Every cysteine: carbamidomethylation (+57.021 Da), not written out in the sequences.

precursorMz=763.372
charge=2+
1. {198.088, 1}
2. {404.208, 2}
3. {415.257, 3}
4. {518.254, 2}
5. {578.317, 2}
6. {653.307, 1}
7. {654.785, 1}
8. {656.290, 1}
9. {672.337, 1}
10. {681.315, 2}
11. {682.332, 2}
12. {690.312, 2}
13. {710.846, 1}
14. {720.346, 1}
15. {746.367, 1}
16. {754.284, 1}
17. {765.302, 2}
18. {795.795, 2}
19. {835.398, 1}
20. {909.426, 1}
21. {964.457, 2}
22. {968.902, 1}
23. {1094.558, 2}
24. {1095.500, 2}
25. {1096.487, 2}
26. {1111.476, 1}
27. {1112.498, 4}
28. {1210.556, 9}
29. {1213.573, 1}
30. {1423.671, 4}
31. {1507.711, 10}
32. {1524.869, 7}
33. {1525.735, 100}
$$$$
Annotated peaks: 404.21: y3 +EQK, 518.25: y4 +N, 681.32: y5 +Y, 909.43: y7 +DL, 1111.48: y9 +DS, 1210.56: y10 +V, 415.26: b3 +TK(hib)V, 690.31: b11^2+, 1525.74: parent
Interpretation: TK(hib)VDSDLYNEQK 40%
Measured neutral mass: 1524.729 Da

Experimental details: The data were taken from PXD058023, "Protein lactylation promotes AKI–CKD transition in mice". This sample is of Mus musculus origin. Recorded for this sample: material: kidney. Digestion of the proteins employed trypsin. Which instrument? timsTOF Pro. Processing: isotope clusters collapsed and converted to charge 1; other peaks left as measured.